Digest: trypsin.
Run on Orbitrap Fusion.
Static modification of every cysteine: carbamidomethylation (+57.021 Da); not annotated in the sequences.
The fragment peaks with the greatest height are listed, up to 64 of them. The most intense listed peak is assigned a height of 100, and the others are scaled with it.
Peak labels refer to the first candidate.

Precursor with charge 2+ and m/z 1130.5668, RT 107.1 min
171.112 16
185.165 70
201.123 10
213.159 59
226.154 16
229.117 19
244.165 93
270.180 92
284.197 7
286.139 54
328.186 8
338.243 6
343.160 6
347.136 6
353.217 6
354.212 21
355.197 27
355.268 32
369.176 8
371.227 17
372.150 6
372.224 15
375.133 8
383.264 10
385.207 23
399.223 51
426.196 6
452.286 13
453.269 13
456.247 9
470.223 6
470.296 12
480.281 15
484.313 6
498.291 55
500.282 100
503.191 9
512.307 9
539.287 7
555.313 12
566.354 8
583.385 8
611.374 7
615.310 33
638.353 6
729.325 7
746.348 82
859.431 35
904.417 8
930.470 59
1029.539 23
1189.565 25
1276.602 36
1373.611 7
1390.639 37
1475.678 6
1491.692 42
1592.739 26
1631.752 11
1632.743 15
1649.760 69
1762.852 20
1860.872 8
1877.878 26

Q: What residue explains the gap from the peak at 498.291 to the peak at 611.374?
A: The gap comes to 113.083. The residue that fits is leucine or isoleucine (L/I), residue mass 113.084.

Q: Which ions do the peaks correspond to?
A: int. IG 171.112; a2 185.165; int. ID-28 201.123; b2 213.159; y2-18 226.154; int. ID 229.117; y2 244.165; b3 270.180; int. IGI 284.197; int. GID 286.139; int. SCV 347.136; y3-18 354.212; y3-17 355.197; a4 355.268; int. DGAQ 372.150; y3 372.224; int. MDGA 375.133; b4 383.264; int. IGID 399.223; a5 470.296; b5-18 480.281; b5 498.291; y5 500.282; a6 583.385; b6 611.374; y6 615.310; y7-17 729.325; y7 746.348; y8 859.431; y9 930.470; y10 1029.539; y11 1189.565; y12 1276.602; y13-17 1373.611; y13 1390.639; y14 1491.692; y15 1592.739; y16-18 1631.752; y16-17 1632.743; y16 1649.760; y17 1762.852; y18 1877.878

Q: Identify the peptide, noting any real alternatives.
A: VIGIDLGTTNSCVAIMDGAQPK - very strong, 99%

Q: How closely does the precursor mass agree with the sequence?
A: Calc. m/z 1130.5692, error -2.1 ppm.